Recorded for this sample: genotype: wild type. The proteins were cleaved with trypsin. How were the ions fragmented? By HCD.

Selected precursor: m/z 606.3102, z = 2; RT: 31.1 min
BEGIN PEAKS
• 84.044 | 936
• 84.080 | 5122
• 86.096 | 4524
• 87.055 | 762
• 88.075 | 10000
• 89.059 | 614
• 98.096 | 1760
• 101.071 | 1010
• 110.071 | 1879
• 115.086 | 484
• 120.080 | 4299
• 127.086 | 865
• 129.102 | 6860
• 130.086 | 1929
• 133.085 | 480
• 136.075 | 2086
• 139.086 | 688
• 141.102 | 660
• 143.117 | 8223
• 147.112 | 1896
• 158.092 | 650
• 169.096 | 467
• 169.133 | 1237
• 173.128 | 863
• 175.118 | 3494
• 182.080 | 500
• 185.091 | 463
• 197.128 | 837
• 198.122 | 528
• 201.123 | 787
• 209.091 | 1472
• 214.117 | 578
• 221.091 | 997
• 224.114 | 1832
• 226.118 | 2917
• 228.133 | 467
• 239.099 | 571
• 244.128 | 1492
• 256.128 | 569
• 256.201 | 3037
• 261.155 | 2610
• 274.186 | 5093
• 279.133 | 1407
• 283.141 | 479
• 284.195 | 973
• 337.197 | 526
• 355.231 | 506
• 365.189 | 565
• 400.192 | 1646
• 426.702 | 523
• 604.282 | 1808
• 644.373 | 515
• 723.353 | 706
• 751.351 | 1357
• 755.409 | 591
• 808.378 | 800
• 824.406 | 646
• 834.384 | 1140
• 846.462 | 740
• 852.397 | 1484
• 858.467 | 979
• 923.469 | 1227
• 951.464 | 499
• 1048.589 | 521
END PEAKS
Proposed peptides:
* (cam)-RADFGFTVNK | 55%
* RAD(cam)FGFTVNK | 5%
Localization is not certain.
Peak assignments under the best match: 147.112 -> y1 +K | 261.155 -> y2 +N | 400.192 -> b3 +(cam)-RAD | 604.282 -> b5 +FG | 751.351 -> b6 +F | 852.397 -> b7 +T | 426.702 -> b7++ | 951.464 -> b8 +V | 129.102 -> y1-H2O | 130.086 -> y1-NH3 | 244.128 -> y2-NH3 | 834.384 -> b7-H2O | 723.353 -> a6 | 824.406 -> a7 | 923.469 -> a8 | 84.080 -> Imm-K-NH3 | 87.055 -> Imm-N | 120.080 -> Imm-F